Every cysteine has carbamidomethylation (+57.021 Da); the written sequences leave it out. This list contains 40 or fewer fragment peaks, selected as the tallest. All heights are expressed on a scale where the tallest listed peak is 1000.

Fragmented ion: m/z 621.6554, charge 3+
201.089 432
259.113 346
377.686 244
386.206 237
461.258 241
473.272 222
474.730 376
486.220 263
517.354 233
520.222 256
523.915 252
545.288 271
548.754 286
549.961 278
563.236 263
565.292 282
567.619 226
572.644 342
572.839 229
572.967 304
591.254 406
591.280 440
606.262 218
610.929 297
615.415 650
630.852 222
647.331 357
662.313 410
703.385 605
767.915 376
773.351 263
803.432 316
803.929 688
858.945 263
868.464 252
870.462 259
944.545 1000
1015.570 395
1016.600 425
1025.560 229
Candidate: (+42.01)-SQAEFDKAAEEVKQLK
Confidence in the match: 0.90
Modifications: acetylation on the N-terminus
Matched intensity: 28%
Organism: Ovis aries
Residues the ladder does not order: S1-Q2, F5-K7, A9-E11, V12-K16
Ion assignments: 386.206 = internal DKAA, 615.415 = y5, 703.385 = y12 2+, 767.915 = y13 2+, 803.432 = y14 2+, 858.945 = y15-NH3 2+, 944.545 = y8, 1015.570 = y9

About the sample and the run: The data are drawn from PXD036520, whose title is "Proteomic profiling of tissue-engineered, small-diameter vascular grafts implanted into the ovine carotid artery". The sample analysed here came from Ovis aries. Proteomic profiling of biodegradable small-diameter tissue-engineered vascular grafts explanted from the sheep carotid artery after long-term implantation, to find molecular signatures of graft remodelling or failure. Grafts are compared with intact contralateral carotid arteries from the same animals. The proteins were cleaved with trypsin. Instrument = timsTOF Pro.